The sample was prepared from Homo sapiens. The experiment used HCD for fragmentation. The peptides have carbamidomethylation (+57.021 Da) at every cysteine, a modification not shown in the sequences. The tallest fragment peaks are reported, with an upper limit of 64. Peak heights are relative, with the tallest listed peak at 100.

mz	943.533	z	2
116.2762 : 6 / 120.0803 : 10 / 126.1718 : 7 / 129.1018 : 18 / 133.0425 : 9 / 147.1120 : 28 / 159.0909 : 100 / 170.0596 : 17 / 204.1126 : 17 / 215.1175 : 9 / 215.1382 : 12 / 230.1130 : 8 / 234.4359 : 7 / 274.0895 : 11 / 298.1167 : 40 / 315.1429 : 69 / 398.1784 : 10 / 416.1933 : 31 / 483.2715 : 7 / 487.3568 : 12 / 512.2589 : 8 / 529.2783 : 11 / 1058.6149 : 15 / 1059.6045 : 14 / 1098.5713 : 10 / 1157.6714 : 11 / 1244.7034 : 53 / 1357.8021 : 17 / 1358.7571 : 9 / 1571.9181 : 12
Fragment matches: [(147.1120, "y1 +K"), (487.3568, "y4 +KLV"), (1058.6149, "y9"), (1157.6714, "y10 +V"), (1244.7034, "y11 +S"), (1357.8021, "y12 +L"), (1571.9181, "y14 +TL"), (315.1429, "b2 +WQ"), (416.1933, "b3 +T"), (529.2783, "b4 +L"), (129.1018, "y1-H2O"), (298.1167, "b2-NH3"), (398.1784, "b3-H2O"), (215.1382, "internal-TL"), (230.1130, "internal-QT"), (159.0909, "imm W")]
Peptide: WQTLLSVDDLVEKLVK, very strong, 99%
Chemical formula: C87H144N20O26; Calculated mass: 1885.0561 Da; Bond coverage: 8 of 15; Protein match: N-acetylglucosamine-6-sulfatase (GNS, P15586); Protein positions: 293-308; Measured neutral mass: 1885.051 Da; Stretches of unproven order: W1-Q2, D8-E12, K13-V15